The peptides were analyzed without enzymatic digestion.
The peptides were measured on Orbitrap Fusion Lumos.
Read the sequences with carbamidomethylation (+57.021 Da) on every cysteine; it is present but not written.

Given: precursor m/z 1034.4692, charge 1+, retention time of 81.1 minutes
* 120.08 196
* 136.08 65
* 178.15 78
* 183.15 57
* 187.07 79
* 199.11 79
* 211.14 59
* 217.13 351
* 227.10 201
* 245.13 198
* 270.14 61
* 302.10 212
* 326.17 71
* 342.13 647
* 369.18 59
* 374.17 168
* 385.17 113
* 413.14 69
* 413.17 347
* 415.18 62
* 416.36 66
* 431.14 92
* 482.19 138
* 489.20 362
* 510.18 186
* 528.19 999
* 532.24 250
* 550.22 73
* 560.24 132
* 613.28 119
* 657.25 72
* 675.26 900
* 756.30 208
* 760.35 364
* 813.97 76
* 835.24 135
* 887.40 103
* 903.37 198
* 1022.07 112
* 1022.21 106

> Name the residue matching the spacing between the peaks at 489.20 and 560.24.
The gap amounts to 71.04; the matching residue is alanine (A) at residue mass 71.04.

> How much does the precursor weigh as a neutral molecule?
Subtract 1.00728 from the m/z and multiply the result by 1: 1033.462 Da.

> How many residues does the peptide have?
A total of 9 residues.

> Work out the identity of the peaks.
{"120.08": "imm(F)", "217.13": "a2", "245.13": "b2", "302.10": "int(DAD)", "342.13": "int(PED)", "374.17": "b3", "413.17": "int(PEDA)", "415.18": "int(DADI)", "431.14": "int(EDAD)", "489.20": "b4", "528.19": "int(PEDAD)", "532.24": "a5", "560.24": "b5", "657.25": "b6-H2O", "675.26": "b6", "887.40": "y8", "903.37": "b8"}

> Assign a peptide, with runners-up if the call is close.
FPEDADIDL
Assignment confidence: 0.99

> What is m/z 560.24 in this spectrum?
m/z 560.24 is labelled b5, which refers to the first 5 residues (FPEDA), charge 1+.

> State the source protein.
Peptidyl-prolyl cis-trans isomerase D (PPID, Q08752), residues 205 to 213.

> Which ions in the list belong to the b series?
b2, b3, b4, b5, b6 and b8.